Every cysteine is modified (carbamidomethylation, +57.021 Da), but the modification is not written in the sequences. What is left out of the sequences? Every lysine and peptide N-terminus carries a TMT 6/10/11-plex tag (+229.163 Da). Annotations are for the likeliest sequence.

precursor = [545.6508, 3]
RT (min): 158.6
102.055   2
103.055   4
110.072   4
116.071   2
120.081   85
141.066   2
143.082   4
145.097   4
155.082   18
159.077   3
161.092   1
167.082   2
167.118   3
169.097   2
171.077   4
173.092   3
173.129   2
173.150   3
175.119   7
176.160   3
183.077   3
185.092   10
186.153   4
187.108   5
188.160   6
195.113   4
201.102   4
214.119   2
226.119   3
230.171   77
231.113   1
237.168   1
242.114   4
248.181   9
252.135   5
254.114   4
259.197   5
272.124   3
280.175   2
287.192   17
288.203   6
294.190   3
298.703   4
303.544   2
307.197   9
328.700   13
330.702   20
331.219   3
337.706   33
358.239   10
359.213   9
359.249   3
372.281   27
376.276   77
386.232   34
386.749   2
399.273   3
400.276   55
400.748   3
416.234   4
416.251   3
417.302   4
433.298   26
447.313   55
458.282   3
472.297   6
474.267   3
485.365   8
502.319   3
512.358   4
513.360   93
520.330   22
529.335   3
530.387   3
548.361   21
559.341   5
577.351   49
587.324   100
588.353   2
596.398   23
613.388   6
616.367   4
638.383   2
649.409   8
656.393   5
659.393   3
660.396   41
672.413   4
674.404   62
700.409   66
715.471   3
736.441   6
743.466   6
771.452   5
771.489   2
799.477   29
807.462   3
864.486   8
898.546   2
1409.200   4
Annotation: y(1) at 376.276 | y(2) at 433.298 | y(3) at 520.330 | y(4) at 577.351 | y(5) at 674.404 | y(5)^2 at 337.706 | y(6) at 771.452 | y(6)^2 at 386.232 | b(1) at 287.192 | b(2) at 400.276 | b(3) at 513.360 | b(4) at 660.396 | b(5) at 807.462 | b(6) at 864.486 | y(1)-NH3 at 359.249 | y(3)-H2O at 502.319 | y(4)-H2O at 559.341 | y(4)-H2O^2 at 280.175 | y(5)-H2O at 656.393 | y(5)-H2O^2 at 328.700 | b(4)-CH4SO at 596.398 | b(5)-CH4SO at 743.466 | a(1) at 259.197 | a(2) at 372.281 | a(3) at 485.365 | internal-GP at 155.082 | internal-PP-CO at 167.118 | internal-PP at 195.113 | internal-PGS at 242.114 | internal-GPP at 252.135 | imm F at 120.081 | tag ion at 230.171
Rank 1: GILM[Oxidation]FGPPGSGK (99%)
Molecular formula: C69[13C]8H125N15[15N]2O19S; Bonds covered: 11 of 11; Protein match: Cell division cycle protein 48 (EMIHUDRAFT_439359, R1B302); Protein positions: 233-244; Species: Emiliania huxleyi; Stretches of unproven order: none

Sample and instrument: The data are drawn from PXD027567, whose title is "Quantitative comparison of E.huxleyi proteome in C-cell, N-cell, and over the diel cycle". The specimen is from Emiliania huxleyi. Cleavage enzyme: trypsin. For these measurements the instrument was Q Exactive HF and fragmentation was done by HCD.